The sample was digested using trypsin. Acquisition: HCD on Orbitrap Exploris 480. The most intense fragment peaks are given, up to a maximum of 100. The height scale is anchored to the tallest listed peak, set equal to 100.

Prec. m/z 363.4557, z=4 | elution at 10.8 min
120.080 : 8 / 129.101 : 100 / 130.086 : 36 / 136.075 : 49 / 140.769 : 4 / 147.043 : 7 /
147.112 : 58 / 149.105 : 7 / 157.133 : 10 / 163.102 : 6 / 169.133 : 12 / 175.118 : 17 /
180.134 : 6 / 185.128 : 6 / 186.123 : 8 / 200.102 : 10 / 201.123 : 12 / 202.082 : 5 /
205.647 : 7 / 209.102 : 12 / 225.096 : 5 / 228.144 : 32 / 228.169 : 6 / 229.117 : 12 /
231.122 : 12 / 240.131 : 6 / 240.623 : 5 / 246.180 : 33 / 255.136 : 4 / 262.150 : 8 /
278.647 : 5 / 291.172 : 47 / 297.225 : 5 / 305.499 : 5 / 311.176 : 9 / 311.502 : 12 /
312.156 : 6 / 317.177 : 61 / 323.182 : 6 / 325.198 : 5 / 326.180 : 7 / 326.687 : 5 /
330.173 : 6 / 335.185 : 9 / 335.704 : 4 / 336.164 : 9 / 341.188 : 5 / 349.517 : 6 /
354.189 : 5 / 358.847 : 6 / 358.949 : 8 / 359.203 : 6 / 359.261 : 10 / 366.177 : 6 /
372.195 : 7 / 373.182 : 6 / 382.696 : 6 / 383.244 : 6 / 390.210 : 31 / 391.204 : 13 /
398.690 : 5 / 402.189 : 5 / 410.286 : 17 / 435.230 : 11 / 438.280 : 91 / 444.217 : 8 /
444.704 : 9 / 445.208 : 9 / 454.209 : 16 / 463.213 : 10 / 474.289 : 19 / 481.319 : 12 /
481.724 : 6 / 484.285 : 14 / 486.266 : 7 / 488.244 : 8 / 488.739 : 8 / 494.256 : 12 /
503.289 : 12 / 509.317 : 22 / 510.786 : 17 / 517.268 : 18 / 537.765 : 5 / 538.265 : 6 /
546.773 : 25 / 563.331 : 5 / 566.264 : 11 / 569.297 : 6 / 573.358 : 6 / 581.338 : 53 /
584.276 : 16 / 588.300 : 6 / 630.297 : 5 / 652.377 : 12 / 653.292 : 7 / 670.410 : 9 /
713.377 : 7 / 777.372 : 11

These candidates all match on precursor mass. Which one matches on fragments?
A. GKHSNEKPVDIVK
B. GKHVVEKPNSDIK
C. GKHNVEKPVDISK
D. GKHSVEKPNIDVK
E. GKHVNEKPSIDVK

Result: A, GKHSNEKPVDIVK. Match counts for b and y ions: 13 for A, 3 for B, 3 for C, 5 for D and 5 for E.

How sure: 0.99
Matched peaks:
129.101  y1-H2O
130.086  y1-NH3
147.112  y1
180.134  y3²⁺
186.123  b2
228.169  y2-H2O
246.180  y2
317.177  y11⁴⁺
323.182  b3
335.704  y6²⁺
358.949  p-H2O⁴⁺
359.203  p-NH3⁴⁺
359.261  y3
391.204  b7²⁺
474.289  y4
537.765  b10-H2O²⁺
538.265  b10-NH3²⁺
546.773  b10²⁺
573.358  y5
653.292  b6
670.410  y6